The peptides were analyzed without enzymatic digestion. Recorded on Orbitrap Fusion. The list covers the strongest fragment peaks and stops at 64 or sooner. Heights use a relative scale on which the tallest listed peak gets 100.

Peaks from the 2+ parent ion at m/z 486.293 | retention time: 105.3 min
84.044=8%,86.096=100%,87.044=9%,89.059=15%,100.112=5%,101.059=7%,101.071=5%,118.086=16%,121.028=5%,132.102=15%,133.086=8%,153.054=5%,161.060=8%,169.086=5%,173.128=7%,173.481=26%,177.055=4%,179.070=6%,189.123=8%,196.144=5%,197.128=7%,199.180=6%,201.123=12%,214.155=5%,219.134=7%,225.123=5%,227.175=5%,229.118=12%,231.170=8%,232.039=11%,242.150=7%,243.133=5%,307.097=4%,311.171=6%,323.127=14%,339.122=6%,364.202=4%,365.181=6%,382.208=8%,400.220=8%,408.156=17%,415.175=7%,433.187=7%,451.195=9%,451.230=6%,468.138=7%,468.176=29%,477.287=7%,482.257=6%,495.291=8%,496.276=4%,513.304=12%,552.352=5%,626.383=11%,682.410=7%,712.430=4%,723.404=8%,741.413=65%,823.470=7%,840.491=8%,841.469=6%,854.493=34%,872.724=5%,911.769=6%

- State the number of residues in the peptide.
  Number of residues: 9.

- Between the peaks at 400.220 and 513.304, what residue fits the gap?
  With a residue mass of 113.084, leucine or isoleucine (L/I) matches the gap of 113.084.

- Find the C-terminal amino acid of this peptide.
  Residue: valine (V).

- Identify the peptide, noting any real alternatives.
  QLSAIIDLV 99%

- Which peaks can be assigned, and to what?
  imm. L/I	86.096
b7	741.413
b8	854.493
y1	118.086
internal LS	201.123
b5	513.304
internal ID	229.118
b6	626.383
b4-H2O	382.208
b5-H2O	495.291
imm. Q-NH3	84.044
b4	400.220
b7-H2O	723.404
y2	231.170
b2	242.150
precursor-H2O^2+	477.287
internal LS-CO	173.128
internal II-CO	199.180
b3-H2O	311.171
a2	214.155
b2-NH3	225.123
internal II	227.175
a1	101.071
y7-H2O	712.430
b5-NH3	496.276

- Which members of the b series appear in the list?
  b2, b4, b5, b6, b7 and b8.

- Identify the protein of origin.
  Integrator complex subunit 2 (INTS2, Q9H0H0), residues 491 to 499.